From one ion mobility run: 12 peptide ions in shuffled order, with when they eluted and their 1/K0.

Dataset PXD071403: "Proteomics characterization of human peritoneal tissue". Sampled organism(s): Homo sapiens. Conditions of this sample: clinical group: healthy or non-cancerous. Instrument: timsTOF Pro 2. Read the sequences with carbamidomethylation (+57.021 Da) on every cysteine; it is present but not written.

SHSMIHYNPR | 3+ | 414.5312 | 8.5 min | 0.737
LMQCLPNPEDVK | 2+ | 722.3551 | 23.3 min | 0.980
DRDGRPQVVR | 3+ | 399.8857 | 5.7 min | 0.760
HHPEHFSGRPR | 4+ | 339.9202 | 4.7 min | 0.673
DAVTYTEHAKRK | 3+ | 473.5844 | 5.4 min | 0.756
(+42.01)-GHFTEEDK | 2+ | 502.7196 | 8.4 min | 0.824
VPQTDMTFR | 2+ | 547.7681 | 15.9 min | 0.847
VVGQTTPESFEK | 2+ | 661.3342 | 13.1 min | 0.942
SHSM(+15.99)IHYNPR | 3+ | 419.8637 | 5.9 min | 0.745
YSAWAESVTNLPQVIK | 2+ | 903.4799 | 33.9 min | 1.147
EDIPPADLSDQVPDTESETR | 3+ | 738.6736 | 22.6 min | 0.878
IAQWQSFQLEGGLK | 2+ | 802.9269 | 31.3 min | 1.041